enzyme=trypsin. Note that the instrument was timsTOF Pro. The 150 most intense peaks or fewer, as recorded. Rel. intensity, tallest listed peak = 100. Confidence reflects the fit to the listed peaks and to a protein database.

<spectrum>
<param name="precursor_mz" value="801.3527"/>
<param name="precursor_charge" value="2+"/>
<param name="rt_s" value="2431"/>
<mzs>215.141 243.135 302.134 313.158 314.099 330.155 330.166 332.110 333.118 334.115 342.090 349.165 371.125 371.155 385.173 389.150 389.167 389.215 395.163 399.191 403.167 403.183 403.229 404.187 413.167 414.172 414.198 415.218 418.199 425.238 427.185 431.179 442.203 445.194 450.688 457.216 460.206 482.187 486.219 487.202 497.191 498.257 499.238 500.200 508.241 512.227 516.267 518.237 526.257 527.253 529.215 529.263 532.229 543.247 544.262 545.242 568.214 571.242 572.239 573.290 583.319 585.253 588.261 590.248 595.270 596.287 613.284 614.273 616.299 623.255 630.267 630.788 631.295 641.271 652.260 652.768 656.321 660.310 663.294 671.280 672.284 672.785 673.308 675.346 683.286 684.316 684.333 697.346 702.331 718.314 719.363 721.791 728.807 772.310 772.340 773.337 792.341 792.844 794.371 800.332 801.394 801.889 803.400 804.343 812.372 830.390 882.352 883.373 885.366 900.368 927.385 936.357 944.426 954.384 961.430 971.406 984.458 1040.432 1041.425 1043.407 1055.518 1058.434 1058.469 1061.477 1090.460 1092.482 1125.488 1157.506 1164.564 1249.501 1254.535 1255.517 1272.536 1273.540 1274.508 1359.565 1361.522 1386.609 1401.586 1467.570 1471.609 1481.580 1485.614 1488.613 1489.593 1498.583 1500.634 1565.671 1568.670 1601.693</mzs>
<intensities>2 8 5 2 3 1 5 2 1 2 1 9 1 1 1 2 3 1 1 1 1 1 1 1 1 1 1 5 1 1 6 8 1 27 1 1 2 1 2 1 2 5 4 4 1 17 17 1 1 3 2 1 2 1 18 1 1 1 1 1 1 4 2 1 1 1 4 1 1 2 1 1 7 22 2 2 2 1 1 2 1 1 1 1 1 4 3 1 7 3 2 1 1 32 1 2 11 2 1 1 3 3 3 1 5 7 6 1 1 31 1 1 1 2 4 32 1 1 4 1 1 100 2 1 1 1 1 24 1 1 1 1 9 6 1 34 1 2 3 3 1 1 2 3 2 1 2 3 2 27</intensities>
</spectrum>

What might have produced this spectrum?
LESDVSAQMEYC(pam)R, 99%

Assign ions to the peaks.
{"1058.434": "y8", "1359.565": "y11", "772.310": "y5", "971.406": "y7", "900.368": "y6", "1601.693": "prec", "445.194": "b4", "1157.506": "y9", "641.271": "y4", "544.262": "b5", "516.267": "a5", "512.227": "y3", "792.341": "prec-H2O++", "349.165": "y2", "1272.536": "y10", "243.135": "b2", "431.179": "internal ESDV", "702.331": "b7", "830.390": "b8", "631.295": "b6", "427.185": "b4-H2O", "882.352": "y6-H2O", "1273.540": "y10 iso1", "302.134": "internal SDV", "812.372": "b8-H2O", "330.166": "b3", "1041.425": "y8-NH3", "961.430": "b9", "613.284": "b6-H2O", "684.316": "b7-H2O", "1488.613": "y12", "389.167": "internal SDVS", "314.099": "internal ESD-H2O", "215.141": "a2", "792.844": "prec-H2O++ iso1", "332.110": "internal ESD", "671.280": "y11-H2O++", "389.150": "internal QME", "623.255": "y4-H2O", "954.384": "y7-NH3", "1040.432": "y8-H2O", "526.257": "b5-H2O", "1090.460": "b10", "1255.517": "y10-NH3", "450.688": "y6++", "1254.535": "y10-H2O"}

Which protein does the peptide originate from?
Fibrinogen beta chain (FGB, P02675), residues 212 to 224.